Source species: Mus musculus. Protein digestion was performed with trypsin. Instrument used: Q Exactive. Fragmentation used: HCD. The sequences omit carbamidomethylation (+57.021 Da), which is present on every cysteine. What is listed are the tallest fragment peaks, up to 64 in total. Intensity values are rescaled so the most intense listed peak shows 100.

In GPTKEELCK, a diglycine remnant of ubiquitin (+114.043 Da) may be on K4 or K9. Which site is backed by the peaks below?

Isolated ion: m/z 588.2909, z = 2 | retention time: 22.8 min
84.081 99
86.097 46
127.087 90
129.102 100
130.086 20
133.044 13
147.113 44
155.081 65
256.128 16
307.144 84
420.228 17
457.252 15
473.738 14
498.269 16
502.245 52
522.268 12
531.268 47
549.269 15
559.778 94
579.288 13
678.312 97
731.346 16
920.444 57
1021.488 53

The peptide is GPTK[GG]EELCK; the site is K4. With the modification on K4 there is a fit to y1 at 147.113, y2 at 307.144 and y5 at 678.312; with it on K9 there is not.

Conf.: 99%
Peak annotations: 84.081 -> imm K-NH3, 86.097 -> imm L/I, 127.087 -> a2, 129.102 -> y1-H2O, 130.086 -> y1-NH3, 133.044 -> imm C(cam), 147.113 -> y1, 155.081 -> b2, 256.128 -> b3, 307.144 -> y2, 420.228 -> y3, 498.269 -> b4, 502.245 -> y7-H2O²⁺, 549.269 -> y4, 559.778 -> y8²⁺, 579.288 -> prec-H2O²⁺, 678.312 -> y5, 920.444 -> y6, 1021.488 -> y7